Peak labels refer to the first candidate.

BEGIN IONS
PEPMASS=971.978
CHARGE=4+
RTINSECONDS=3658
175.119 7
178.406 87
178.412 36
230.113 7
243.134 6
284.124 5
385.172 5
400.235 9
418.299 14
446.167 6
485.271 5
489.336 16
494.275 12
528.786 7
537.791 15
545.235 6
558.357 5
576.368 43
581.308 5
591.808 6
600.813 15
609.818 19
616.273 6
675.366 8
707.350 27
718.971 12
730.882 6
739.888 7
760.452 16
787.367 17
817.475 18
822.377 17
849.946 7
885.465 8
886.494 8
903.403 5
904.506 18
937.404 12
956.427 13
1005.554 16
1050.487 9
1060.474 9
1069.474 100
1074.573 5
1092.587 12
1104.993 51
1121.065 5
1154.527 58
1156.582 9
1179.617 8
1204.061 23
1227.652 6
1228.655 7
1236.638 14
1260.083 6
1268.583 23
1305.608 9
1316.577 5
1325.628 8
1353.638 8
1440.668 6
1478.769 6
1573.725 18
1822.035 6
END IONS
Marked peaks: 175.119 -> y1 +R, 707.350 -> y6, 822.377 -> y7 +D, 937.404 -> y8 +D, 1050.487 -> y9 +L, 1305.608 -> y12 +PGT, 1573.725 -> y16, 787.367 -> y16 2+, 1069.474 -> y22 2+, 1104.993 -> y23 2+ +A, 1154.527 -> y24 2+ +V, 1204.061 -> y25 2+ +V, 1268.583 -> y26 2+ +E, 1353.638 -> y28 2+ +GL, 1440.668 -> y30 2+ +SS, 418.299 -> b1 +[TMTpro]-L, 489.336 -> b2 +A, 576.368 -> b3 +S, 760.452 -> b5 +PS, 817.475 -> b6 +G, 904.506 -> b7 +S, 1005.554 -> b8 +T, 1092.587 -> b9 +S, 1179.617 -> b10 +S, 1236.638 -> b11 +G, 1478.769 -> b13 +LE, 1060.474 -> y22-H2O 2+, 558.357 -> b3-H2O, 886.494 -> b7-H2O, 1074.573 -> b9-H2O, 243.134 -> int(LE)
Top hit: [TMTpro]-LASPSGSTSSGLEVVAPEGTSAPGGGPGTLDDSATIC[Carbamidomethyl]R with a sodium ion in place of a proton (+21.982 Da) (unlocalised)
Conf.: very likely
Runners-up: none
Protein match: Transcription intermediary factor 1-beta (TRIM28, Q13263)
Residues: 592-629
Organism: Homo sapiens
Neutral mass: 3883.883 Da

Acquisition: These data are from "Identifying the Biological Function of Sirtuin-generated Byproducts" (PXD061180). organism=Homo sapiens. Sample conditions: strain: HCT116; material: cell lysate; extract: soluble fraction after 48-58 °C heat gradient; multiplexed treatments: water control, O-acetyl-ADP-ribose, ADP-ribose, nicotinamide, NAD, AMP (1 mM each). The protein sample was treated with trypsin for digestion. Fragment spectra were generated by HCD and measured on Orbitrap Fusion Lumos.